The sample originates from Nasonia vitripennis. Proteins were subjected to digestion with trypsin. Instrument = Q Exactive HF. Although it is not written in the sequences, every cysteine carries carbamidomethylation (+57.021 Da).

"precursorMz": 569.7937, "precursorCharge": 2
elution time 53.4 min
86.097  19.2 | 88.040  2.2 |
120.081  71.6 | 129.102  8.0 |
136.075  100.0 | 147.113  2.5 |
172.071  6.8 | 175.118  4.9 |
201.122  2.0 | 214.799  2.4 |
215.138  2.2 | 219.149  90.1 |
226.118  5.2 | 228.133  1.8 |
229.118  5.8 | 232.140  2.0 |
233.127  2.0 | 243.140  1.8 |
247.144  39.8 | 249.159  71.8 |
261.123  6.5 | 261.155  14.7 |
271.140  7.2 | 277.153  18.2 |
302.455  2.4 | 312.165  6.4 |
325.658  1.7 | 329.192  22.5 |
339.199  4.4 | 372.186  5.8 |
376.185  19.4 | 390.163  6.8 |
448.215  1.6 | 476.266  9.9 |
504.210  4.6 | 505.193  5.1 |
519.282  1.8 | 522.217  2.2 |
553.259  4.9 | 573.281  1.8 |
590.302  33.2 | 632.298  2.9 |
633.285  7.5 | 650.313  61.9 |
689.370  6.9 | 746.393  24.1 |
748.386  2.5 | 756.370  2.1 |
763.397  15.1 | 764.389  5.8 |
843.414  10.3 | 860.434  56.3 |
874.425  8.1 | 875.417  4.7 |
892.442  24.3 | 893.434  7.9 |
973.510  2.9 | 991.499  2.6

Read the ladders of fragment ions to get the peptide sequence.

Charge 2+ and m/z 569.7937 put the neutral mass of the precursor at 1137.573 Da.

Series: y; read from: C-terminus; start: water plus a proton (19.018):
y1 147.113: +128.095 = K
y2 261.155: +114.042 = N
y4 553.259: +292.104 = a gap consistent with E + Y
y5 650.313: +97.054 = P
y6 763.397: +113.084 = L/I
y7 892.442: +129.045 = E
y8 991.499: +99.057 = V
Last y -> MH+ (whole peptide): 147.08 = F

Start at 1.007 (a proton) and follow the b series from the N-terminus:
b2 247.144: +246.137 = a gap consistent with F + V
b3 376.185: +129.041 = E

Reading, N- to C-terminus: FVELP(292.104 Da)NK (unresolved stretches are given as masses). L is written for L/I.

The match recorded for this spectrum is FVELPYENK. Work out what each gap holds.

YE weighs 292.106, for the gap of 292.104.
Calculated mass 1137.571 Da; observed 1137.573 Da.

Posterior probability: 0.99
Ion assignments: imm(L/I) (86.097), imm(F) (120.081), y1-H2O (129.102), imm(Y) (136.075), y1 (147.113), VE-CO internal (201.122), a2 (219.149), VE internal (229.118), PY-CO internal (233.127), b2 (247.144), PY internal (261.123), y2 (261.155), y5^2 (325.658), y3-H2O (372.186), b3 (376.185), PYE internal (390.163), PYEN internal (504.210), y4 (553.259), y5-H2O (632.298), y5-NH3 (633.285), y5 (650.313), y6 (763.397), y7-H2O (874.425), y7-NH3 (875.417), y7 (892.442), y8 (991.499)
Probably co-isolated: YLNGVNFPGR (2+, m/z 568.80): y1 (175.118), y2 (232.140), b2 (277.153), y3 (329.192), b4 (448.215), y5 (590.302), y6 (689.370), y7 (746.393), y8 (860.434)